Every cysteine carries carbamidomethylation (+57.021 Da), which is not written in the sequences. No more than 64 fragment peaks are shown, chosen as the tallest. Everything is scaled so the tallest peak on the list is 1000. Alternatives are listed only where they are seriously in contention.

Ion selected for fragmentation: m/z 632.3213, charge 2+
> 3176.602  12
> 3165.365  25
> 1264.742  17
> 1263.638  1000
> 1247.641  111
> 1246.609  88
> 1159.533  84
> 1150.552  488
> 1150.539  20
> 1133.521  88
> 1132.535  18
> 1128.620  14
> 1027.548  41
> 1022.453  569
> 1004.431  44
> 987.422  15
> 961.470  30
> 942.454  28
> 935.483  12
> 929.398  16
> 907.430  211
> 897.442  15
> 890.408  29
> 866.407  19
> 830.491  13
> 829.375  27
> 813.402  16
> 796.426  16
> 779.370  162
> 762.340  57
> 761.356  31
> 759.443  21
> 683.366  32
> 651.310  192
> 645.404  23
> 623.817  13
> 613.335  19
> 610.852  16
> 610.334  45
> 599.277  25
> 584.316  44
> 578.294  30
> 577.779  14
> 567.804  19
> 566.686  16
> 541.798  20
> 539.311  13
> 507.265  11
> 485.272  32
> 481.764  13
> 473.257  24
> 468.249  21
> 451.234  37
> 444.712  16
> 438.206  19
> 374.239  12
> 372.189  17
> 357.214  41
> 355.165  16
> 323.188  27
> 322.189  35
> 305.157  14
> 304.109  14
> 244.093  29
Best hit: IKDQQAEEFR - 99%
Modifications: none
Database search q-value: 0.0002
Stretches of unproven order: A6-E7, F9-R10
Peak assignments:
> 3176.602  12 (n/a)
> 3165.365  25 (n/a)
> 1264.742  17 (n/a)
> 1263.638  1000 (precursor)
> 1247.641  111 (n/a)
> 1246.609  88 (n/a)
> 1159.533  84 (n/a)
> 1150.552  488 (y9)
> 1150.539  20 (n/a)
> 1133.521  88 (y9-NH3)
> 1132.535  18 (y9-H2O)
> 1128.620  14 (n/a)
> 1027.548  41 (n/a)
> 1022.453  569 (y8)
> 1004.431  44 (n/a)
> 987.422  15 (n/a)
> 961.470  30 (n/a)
> 942.454  28 (b8)
> 935.483  12 (n/a)
> 929.398  16 (n/a)
> 907.430  211 (y7)
> 897.442  15 (n/a)
> 890.408  29 (y7-NH3)
> 866.407  19 (n/a)
> 830.491  13 (n/a)
> 829.375  27 (n/a)
> 813.402  16 (b7)
> 796.426  16 (n/a)
> 779.370  162 (y6)
> 762.340  57 (y6-NH3)
> 761.356  31 (y6-H2O)
> 759.443  21 (n/a)
> 683.366  32 (n/a)
> 651.310  192 (y5)
> 645.404  23 (n/a)
> 623.817  13 (n/a)
> 613.335  19 (b5)
> 610.852  16 (n/a)
> 610.334  45 (n/a)
> 599.277  25 (n/a)
> 584.316  44 (n/a)
> 578.294  30 (n/a)
> 577.779  14 (n/a)
> 567.804  19 (n/a)
> 566.686  16 (n/a)
> 541.798  20 (n/a)
> 539.311  13 (n/a)
> 507.265  11 (n/a)
> 485.272  32 (b4)
> 481.764  13 (n/a)
> 473.257  24 (n/a)
> 468.249  21 (b4-NH3)
> 451.234  37 (y3)
> 444.712  16 (n/a)
> 438.206  19 (n/a)
> 374.239  12 (n/a)
> 372.189  17 (int(KDQ))
> 357.214  41 (b3)
> 355.165  16 (n/a)
> 323.188  27 (n/a)
> 322.189  35 (y2)
> 305.157  14 (y2-NH3)
> 304.109  14 (n/a)
> 244.093  29 (int(DQ))

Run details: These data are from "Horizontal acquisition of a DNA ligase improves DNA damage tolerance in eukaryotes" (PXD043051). Species of origin: Adineta vaga. Proteolysis: trypsin. MS/MS acquired on timsTOF Pro.